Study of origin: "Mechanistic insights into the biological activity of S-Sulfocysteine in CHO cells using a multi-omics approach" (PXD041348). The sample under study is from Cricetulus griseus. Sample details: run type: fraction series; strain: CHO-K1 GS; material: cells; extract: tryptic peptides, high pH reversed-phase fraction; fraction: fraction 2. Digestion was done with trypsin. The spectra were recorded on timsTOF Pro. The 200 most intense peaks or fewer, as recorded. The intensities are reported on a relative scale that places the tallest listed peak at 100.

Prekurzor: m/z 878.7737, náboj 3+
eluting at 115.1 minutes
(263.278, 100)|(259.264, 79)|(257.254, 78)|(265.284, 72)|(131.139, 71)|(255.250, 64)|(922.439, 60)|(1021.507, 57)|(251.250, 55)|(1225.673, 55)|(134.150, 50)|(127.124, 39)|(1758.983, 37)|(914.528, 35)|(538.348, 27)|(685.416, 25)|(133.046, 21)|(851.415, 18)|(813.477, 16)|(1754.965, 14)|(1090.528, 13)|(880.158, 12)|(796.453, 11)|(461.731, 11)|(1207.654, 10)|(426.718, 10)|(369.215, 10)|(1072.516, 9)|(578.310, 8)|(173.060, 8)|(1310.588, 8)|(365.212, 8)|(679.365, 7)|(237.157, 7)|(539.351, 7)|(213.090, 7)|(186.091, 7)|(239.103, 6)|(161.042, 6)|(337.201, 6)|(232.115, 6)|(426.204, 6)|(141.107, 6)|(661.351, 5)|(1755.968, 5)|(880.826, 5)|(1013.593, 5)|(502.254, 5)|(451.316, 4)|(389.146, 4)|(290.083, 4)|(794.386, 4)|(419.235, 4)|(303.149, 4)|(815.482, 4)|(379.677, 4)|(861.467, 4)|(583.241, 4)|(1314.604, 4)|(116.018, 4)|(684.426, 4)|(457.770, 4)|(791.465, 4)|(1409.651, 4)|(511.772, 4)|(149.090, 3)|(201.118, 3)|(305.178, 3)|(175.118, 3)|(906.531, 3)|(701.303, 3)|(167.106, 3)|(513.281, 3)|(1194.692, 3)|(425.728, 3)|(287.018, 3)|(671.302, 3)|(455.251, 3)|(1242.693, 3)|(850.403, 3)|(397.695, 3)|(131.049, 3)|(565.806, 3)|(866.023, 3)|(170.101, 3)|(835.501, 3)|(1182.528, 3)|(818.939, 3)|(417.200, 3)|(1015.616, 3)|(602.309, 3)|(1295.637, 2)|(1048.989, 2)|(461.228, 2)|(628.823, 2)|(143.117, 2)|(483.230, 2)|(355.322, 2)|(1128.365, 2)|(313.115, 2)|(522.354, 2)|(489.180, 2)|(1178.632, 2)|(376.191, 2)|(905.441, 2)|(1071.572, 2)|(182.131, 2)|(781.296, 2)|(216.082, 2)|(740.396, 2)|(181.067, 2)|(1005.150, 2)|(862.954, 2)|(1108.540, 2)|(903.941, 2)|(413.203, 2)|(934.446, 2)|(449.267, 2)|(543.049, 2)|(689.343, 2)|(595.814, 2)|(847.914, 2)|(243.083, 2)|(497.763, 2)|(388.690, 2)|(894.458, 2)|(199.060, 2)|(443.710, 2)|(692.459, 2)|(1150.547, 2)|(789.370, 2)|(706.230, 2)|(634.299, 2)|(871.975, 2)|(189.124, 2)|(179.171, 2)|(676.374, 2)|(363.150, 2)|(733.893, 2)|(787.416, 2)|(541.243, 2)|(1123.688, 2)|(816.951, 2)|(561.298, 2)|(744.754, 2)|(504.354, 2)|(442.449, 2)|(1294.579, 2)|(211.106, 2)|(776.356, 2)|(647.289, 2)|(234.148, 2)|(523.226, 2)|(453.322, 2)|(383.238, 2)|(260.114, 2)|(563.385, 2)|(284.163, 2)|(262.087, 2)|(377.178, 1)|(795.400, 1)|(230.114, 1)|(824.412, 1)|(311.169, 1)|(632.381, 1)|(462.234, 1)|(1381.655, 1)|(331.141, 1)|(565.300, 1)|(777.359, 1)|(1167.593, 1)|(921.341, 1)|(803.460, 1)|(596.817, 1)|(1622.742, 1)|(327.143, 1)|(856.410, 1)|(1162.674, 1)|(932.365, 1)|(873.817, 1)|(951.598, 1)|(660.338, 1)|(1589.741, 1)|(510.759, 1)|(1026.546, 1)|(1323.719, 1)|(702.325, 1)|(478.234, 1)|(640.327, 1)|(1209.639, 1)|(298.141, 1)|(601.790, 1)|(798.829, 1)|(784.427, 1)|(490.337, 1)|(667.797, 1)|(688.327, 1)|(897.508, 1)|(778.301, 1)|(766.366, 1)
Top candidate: [+304.2071]-SGETDGAVC[+57.0215]EVPDVTQFSK[+304.2071] (very strong, 99%)
PTMs: a TMTpro tag on the N-terminus, carbamidomethylation on C9 and a TMTpro tag on K19; Molecular formula: C100[13C]14H182N24[15N]4O40S; Monoisotopic mass: 2633.3140 Da; Precursor mass error: -5.6 ppm
Matched peaks: tag reporter (131.139); b7+ (922.439); b8+ (1021.507); y8+ (1225.673); tag reporter (134.150); tag reporter (127.124); y5+ (914.528); y2+ (538.348); y3+ (685.416); b6+ (851.415); y4+ (813.477); y4-NH3+ (796.453); y8-H2O+ (1207.654); b3+ (578.310); b10+ (1310.588); b4+ (679.365); y2+ 13C (539.351); b4-H2O+ (661.351); y6+ (1013.593); y1+ (451.316); internal VC[+57.0215]E (389.146); b5+ (794.386); y5++ (457.770); b11+ (1409.651); internal PDVT (413.203); b2+ (449.267); a11+ (1381.655); internal AVC[+57.0215] (331.141); internal PDVTQF (688.327); y5-NH3+ (897.508)